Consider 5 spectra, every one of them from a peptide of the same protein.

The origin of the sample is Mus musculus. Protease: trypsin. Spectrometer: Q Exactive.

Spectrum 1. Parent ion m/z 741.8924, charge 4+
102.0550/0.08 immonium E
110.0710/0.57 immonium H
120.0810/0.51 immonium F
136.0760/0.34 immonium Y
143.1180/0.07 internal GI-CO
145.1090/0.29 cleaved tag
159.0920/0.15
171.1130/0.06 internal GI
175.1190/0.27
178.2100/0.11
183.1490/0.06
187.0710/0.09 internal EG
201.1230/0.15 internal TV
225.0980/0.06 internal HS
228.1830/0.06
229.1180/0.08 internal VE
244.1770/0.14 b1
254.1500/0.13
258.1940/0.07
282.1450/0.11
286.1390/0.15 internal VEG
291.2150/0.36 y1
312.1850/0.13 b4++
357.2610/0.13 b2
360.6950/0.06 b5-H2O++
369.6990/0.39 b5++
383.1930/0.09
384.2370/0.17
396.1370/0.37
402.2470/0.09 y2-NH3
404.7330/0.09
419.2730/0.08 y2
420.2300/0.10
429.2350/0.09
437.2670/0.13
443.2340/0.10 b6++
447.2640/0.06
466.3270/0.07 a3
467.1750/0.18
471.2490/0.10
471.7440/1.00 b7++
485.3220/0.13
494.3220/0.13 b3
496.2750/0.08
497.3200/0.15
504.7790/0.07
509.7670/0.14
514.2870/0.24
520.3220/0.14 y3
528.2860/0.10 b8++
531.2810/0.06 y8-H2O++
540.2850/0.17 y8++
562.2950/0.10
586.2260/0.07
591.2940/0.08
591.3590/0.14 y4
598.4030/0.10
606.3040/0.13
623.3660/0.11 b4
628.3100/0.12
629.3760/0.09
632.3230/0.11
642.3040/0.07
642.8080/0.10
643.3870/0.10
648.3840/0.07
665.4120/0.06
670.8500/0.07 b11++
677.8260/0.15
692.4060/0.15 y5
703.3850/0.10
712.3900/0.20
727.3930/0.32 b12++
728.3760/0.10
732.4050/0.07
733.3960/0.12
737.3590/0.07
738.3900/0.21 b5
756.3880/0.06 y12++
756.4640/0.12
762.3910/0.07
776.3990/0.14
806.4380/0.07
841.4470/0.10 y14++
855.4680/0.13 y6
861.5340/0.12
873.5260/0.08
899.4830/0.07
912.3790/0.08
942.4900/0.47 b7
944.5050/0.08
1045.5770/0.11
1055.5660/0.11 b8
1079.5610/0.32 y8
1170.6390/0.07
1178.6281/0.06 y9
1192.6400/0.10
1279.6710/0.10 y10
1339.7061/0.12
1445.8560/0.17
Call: (itraq4)-VIHEN(deam)FGIVEGLMTTVHSYTATQK(itraq4) (confidence 99%)

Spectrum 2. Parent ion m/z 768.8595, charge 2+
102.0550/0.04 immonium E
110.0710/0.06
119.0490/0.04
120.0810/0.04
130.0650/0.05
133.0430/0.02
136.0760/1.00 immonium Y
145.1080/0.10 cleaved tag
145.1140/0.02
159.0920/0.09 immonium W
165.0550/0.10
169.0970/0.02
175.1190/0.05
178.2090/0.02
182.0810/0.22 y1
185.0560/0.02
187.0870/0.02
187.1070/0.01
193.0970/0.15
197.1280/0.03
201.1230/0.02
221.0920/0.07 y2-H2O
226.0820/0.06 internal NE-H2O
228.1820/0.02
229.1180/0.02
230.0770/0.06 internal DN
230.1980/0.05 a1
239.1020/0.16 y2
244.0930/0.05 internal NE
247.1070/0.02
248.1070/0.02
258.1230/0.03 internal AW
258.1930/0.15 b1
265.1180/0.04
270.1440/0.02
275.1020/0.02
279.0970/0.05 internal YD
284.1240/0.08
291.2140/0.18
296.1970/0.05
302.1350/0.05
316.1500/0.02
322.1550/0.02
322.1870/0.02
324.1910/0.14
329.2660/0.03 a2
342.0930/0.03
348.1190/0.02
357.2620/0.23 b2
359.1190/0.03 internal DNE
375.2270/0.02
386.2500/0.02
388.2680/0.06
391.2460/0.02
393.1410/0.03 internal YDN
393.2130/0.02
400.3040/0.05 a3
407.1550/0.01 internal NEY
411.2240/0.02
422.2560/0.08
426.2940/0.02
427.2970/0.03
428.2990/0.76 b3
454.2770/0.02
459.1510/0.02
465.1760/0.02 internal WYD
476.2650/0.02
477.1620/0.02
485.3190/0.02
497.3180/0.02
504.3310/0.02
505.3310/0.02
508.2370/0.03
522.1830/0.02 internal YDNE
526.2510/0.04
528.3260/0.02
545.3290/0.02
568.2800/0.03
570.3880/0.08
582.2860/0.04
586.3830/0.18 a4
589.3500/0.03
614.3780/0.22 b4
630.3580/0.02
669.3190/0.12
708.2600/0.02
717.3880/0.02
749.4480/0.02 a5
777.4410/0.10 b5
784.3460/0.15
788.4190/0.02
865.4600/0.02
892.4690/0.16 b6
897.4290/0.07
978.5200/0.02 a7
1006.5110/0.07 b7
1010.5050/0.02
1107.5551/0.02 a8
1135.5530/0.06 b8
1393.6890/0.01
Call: (itraq4)-LVAWYDNEYGY (confidence 99%)

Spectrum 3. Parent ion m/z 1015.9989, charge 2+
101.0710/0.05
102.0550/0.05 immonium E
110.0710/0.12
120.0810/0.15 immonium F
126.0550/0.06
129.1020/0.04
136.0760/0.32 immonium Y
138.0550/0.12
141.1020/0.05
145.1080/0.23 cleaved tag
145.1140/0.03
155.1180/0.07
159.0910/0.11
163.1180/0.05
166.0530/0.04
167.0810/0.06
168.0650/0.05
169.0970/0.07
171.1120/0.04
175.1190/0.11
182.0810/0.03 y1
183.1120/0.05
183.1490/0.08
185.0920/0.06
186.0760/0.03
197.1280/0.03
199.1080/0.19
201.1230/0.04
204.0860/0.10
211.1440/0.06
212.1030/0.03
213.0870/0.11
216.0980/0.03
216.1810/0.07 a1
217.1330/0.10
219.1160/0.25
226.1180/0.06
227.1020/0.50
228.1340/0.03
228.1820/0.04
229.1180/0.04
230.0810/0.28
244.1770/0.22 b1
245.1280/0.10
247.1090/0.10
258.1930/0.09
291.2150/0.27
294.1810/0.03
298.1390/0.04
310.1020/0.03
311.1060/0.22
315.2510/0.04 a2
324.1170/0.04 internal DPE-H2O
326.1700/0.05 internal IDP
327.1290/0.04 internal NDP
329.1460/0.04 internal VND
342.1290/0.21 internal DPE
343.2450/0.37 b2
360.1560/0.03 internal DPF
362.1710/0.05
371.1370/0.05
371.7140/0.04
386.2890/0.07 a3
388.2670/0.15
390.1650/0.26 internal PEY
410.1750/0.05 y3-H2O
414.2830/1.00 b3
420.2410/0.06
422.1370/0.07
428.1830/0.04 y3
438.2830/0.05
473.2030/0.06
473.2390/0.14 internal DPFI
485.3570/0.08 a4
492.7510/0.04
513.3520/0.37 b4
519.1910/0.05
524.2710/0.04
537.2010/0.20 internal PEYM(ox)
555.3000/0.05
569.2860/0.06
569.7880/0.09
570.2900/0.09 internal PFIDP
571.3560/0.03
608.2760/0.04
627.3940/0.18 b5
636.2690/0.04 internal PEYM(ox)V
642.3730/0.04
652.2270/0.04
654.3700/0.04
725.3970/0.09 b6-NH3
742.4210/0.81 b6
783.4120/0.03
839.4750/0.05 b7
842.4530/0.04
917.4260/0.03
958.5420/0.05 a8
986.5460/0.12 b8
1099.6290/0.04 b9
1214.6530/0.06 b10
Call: (itraq4)-VVAVNDPFIDPEYM(ox)VY (confidence 99%)

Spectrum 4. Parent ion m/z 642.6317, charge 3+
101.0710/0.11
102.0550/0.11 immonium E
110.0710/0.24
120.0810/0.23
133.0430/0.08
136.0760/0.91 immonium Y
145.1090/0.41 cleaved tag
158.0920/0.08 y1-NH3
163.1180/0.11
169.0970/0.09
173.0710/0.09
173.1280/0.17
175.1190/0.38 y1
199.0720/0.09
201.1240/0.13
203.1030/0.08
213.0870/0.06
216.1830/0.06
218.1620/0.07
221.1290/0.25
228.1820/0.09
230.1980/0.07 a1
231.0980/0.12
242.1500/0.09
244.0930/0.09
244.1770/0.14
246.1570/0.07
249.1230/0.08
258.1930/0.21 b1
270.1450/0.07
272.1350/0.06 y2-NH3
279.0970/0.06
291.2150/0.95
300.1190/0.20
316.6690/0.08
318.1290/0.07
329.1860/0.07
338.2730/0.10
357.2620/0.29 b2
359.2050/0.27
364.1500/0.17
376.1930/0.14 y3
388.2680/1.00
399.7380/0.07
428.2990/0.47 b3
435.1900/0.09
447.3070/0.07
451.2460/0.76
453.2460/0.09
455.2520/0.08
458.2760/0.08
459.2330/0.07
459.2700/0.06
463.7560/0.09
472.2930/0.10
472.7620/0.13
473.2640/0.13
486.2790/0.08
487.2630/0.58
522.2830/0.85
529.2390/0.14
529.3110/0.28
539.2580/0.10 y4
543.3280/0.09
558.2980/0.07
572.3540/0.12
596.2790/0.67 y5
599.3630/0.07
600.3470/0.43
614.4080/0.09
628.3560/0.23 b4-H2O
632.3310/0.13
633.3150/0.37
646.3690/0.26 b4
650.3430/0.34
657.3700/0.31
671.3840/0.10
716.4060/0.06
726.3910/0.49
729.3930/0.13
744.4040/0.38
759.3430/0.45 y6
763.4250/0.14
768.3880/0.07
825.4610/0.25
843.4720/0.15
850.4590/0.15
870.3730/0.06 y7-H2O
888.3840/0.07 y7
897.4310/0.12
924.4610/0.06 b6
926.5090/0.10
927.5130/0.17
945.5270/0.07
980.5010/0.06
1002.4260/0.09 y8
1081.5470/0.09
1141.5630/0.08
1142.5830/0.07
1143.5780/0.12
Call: (itraq4)-LVAW(diox)YDNEYGYSNR (confidence 90%)

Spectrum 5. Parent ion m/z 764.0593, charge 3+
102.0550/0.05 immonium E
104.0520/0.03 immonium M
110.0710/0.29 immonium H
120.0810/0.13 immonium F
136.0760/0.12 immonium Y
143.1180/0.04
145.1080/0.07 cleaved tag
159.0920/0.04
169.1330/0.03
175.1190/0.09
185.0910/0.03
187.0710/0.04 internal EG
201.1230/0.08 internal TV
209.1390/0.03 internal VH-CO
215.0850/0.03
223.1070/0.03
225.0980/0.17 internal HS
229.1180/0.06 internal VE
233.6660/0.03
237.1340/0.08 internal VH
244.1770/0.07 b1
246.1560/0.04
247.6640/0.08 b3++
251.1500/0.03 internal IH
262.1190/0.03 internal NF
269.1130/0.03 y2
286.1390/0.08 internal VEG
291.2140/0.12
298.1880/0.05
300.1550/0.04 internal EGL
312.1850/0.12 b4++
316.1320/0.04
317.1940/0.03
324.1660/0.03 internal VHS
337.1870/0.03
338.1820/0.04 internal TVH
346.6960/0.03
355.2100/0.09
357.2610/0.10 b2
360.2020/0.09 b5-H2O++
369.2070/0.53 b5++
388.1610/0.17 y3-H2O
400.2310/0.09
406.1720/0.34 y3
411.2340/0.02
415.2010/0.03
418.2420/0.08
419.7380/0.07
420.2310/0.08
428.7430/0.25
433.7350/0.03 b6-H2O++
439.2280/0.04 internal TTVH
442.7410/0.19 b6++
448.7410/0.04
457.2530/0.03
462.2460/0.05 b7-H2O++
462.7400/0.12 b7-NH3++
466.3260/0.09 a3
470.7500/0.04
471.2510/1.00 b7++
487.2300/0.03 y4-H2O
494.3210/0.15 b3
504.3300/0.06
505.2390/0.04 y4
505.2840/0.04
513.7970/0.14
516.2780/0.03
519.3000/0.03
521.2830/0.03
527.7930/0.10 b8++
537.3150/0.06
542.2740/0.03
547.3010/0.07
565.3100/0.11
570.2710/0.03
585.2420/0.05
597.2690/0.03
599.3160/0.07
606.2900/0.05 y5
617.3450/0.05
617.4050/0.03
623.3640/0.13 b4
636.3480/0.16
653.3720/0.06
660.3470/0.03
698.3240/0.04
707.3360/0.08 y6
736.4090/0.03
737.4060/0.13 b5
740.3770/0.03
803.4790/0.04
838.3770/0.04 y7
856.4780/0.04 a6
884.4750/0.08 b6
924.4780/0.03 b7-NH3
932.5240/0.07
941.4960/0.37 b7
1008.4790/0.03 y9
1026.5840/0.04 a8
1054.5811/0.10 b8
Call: (itraq4)-VIHENFGIVEGLMTTVHSY (confidence 99%)

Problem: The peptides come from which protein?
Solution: Glyceraldehyde-3-phosphate dehydrogenase, testis-specific (Gapdhs, Q64467).

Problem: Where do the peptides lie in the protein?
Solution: VVAVNDPFIDPEYMVY (133-148), VIHENFGIVEGLMTTVHSY (267-285), VIHENFGIVEGLMTTVHSYTATQK (267-290), LVAWYDNEYGY (414-424), LVAWYDNEYGYSNR (414-427).

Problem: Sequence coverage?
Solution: They cover 12% of the protein, 54 of its 440 residues.